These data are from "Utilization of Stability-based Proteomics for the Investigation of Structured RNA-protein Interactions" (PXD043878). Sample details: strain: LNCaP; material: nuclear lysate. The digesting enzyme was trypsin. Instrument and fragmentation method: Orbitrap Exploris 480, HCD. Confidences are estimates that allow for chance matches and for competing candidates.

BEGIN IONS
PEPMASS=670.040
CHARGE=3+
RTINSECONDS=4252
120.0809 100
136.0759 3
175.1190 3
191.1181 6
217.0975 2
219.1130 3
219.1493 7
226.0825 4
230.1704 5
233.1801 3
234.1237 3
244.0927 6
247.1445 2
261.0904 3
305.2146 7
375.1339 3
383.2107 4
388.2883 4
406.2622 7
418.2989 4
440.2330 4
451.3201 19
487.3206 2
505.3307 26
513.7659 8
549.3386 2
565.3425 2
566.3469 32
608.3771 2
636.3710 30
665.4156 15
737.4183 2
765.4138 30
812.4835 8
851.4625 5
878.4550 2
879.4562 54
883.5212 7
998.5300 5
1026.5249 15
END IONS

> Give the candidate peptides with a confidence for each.
[+304.2071]-TVMENFVAFVDK[+304.2071]
ID confidence: 99%

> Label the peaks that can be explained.
* 120.0809 = F immonium
* 191.1181 = internal AF-CO
* 219.1130 = internal AF
* 219.1493 = internal FV-CO
* 226.0825 = internal EN-H2O
* 244.0927 = internal EN
* 247.1445 = internal FV
* 261.0904 = internal ME
* 305.2146 = whole tag
* 375.1339 = internal MEN
* 406.2622 = b(1)
* 451.3201 = y(1)
* 487.3206 = b(2)-H2O
* 505.3307 = b(2)
* 566.3469 = y(2)
* 608.3771 = a(3)
* 636.3710 = b(3)
* 665.4156 = y(3)
* 737.4183 = a(4)
* 765.4138 = b(4)
* 812.4835 = y(4)
* 851.4625 = a(5)
* 879.4562 = b(5)
* 883.5212 = y(5)
* 998.5300 = a(6)
* 1026.5249 = b(6)

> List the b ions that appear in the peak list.
b1, b2, b3, b4, b5 and b6.

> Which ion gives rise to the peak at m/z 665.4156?
The peak at m/z 665.4156 belongs to y(3), i.e. the last 3 residues (VDK), charge 1+.

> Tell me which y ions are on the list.
y1, y2, y3, y4 and y5.

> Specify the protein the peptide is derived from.
Albumin (ALB, P02769, Bos taurus), residues 569 to 580.